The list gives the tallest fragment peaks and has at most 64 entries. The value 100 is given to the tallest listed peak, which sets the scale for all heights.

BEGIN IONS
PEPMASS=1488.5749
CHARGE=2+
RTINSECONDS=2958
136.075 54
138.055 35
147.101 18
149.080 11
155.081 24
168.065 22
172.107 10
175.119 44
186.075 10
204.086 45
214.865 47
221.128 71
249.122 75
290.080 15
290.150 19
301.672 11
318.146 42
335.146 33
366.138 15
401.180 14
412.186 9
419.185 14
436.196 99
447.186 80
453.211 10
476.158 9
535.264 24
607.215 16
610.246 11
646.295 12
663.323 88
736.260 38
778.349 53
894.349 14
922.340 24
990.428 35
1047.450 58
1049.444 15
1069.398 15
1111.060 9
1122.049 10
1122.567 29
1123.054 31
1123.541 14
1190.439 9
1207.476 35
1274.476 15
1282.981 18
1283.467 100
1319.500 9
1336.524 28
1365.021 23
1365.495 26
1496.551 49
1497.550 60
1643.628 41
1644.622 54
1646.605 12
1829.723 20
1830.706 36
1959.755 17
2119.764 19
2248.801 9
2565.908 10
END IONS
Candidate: TFYPGYEC[+57.0215]EWFC[+57.0215]EC[+57.0215]GPDDQVTC[+57.0215]R
Assignment confidence: near certain, 99%
PTMs: carbamidomethylation on C8, carbamidomethylation on C12, carbamidomethylation on C14 and carbamidomethylation on C22
Elemental formula: C128H174N32O43S4
Precursor error: +1.9 ppm
Intensity explained: 62%
Bonds covered: 14 of 22
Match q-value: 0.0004
Source protein: Mucin-2 (Fcgbpl1, E9PVG8)
Position in protein: 1983-2005
Measured neutral mass: 2975.135 Da
Order not shown by the fragments: T1-F2, P4-W10, P16-D17
Fragment matches: 136.075 imm(Y), 155.081 internal-PG, 175.119 y1, 221.128 a2, 249.122 b2, 290.080 internal-EC[+57.0215], 318.146 internal-YPG, 335.146 y2, 412.186 b3, 436.196 y3, 447.186 internal-PGYE, 476.158 internal-C[+57.0215]EW, 535.264 y4, 607.215 internal-PGYEC[+57.0215], 646.295 y5-NH3, 663.323 y5, 736.260 internal-PGYEC[+57.0215]E, 778.349 y6, 990.428 y8, 1047.450 y9, 1207.476 y10, 1274.476 y20-NH3^2, 1282.981 y20^2, 1319.500 y11-NH3, 1336.524 y11, 1496.551 y12, 1497.550 y12 13C, 1643.628 y13, 1644.622 y13 13C

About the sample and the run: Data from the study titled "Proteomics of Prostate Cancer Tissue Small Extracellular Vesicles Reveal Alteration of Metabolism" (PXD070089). Organism of origin: Mus musculus. Conditions of this sample: material: prostate tissue small extracellular vesicles; extract: ultracentrifugation with iodixanol density cushion. The protein sample was treated with trypsin for digestion. The instrument was Q Exactive HF, and the fragmentation method was HCD.